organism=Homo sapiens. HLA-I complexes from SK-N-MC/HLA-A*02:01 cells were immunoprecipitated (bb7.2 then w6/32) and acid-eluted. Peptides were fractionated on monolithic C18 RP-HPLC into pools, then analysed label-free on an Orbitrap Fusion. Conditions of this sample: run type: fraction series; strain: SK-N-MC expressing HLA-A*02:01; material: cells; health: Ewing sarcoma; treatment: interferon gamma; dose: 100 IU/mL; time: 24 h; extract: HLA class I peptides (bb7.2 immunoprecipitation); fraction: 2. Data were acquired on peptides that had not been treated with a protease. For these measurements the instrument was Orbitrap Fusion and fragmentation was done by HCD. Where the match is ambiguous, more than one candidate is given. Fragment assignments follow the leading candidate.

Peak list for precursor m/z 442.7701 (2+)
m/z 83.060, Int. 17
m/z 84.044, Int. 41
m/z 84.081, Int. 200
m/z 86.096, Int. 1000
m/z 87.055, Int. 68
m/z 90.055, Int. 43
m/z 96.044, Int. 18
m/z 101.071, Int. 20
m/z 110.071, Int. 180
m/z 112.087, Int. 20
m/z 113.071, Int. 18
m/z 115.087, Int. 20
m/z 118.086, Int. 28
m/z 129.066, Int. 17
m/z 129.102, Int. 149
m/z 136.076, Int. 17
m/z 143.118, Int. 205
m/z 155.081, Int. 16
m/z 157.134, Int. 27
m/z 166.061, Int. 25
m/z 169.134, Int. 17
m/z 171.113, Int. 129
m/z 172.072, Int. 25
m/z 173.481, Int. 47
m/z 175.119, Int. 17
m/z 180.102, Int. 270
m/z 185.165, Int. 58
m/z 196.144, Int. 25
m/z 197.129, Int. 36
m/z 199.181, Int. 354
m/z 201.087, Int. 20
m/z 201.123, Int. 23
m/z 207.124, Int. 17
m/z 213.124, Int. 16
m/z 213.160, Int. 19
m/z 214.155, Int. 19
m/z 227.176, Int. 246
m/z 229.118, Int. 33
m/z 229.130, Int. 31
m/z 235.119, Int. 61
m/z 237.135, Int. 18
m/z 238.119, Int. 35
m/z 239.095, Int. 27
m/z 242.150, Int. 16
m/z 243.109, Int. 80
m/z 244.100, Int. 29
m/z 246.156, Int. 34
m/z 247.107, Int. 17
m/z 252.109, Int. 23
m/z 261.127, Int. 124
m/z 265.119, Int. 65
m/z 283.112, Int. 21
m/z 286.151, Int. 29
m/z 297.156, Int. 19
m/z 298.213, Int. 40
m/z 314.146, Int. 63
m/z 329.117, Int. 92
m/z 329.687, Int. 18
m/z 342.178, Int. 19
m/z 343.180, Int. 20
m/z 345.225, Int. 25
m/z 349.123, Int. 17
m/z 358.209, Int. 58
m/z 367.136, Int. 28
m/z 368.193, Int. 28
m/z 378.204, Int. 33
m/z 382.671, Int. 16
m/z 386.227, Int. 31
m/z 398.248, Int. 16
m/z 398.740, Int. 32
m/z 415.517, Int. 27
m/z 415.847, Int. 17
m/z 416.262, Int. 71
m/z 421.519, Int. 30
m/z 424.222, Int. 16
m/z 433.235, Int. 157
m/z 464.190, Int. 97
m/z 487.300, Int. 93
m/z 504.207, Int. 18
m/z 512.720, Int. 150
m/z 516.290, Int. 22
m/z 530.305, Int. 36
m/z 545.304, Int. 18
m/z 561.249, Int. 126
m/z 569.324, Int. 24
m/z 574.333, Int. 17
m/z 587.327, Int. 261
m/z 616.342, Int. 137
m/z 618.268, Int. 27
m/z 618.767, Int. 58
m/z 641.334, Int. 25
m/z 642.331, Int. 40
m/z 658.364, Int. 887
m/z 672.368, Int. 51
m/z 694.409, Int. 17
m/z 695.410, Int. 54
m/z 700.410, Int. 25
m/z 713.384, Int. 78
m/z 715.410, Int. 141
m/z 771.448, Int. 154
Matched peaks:
y1 90.055
y2 246.156
y3 345.225
y4 416.262
y5 530.305
y6 587.327
y7 658.364
y7^2 329.687
y8 771.448
y8^2 386.227
b2 227.176
b3 298.213
b8^2 398.248
y2-NH3 229.130
y7-NH3 641.334
a2 199.181
AG-CO internal 101.071
AG internal 129.066
AV-CO internal 143.118
AV internal 171.113
GN internal 172.072
LAG internal 242.150
AGN internal 243.109
AGNA internal 314.146
GNAV internal 342.178
Imm-L/I 86.096
Imm-N 87.055
Imm-R-NH3 112.087
Peptide: ILAGNAVRA 0.99
Theoretical neutral mass: 883.5240 Da
Precursor mass error: +1.9 ppm
Cleavages seen: 8 of 8
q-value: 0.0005
Protein match: Bystin (BYSL, Q13895)
Protein positions: 23-31
Organism: Homo sapiens